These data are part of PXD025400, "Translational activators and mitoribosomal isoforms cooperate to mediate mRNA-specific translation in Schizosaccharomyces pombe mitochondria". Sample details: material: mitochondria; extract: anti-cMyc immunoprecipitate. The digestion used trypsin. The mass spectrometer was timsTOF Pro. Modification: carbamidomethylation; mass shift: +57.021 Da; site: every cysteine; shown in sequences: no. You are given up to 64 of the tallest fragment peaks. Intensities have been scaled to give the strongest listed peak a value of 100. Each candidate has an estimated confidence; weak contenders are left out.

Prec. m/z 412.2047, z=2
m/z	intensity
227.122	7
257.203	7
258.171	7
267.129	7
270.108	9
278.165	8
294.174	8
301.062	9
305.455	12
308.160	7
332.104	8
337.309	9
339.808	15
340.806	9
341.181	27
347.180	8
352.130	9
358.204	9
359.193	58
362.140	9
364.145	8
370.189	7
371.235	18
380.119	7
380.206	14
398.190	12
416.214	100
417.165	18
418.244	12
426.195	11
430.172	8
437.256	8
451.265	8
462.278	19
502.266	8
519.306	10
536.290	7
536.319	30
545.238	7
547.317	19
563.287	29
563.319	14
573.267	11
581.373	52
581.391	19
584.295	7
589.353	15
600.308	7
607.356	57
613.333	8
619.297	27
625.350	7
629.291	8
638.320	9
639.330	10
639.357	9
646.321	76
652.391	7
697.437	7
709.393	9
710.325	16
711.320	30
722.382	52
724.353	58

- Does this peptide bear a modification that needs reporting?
  Yes, the peptide is modified: oxidation on M2.

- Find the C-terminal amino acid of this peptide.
  K, lysine.

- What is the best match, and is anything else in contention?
  IM[Oxidation]FGPDK
Confidence in the match: confident

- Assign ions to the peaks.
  {"y4": 416.214, "y6-CH4SO": 646.321, "y3": 359.193, "y5": 563.287, "y3-H2O": 341.181, "y6": 710.325, "a3": 380.206, "internal GPD": 270.108, "internal M[Oxidation]FG": 352.130}

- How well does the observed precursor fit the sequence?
  The computed m/z is 412.2046; the error is therefore +0.3 ppm.

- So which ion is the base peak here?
  At m/z 416.214: y4, corresponding to the last 4 residues (GPDK), charge 1+.

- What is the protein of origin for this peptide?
  Calnexin homolog (cal1, P36581), residues 156 to 162.

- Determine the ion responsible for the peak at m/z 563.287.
  The ion at m/z 563.287 is y5, corresponding to the last 5 residues (FGPDK), charge 1+.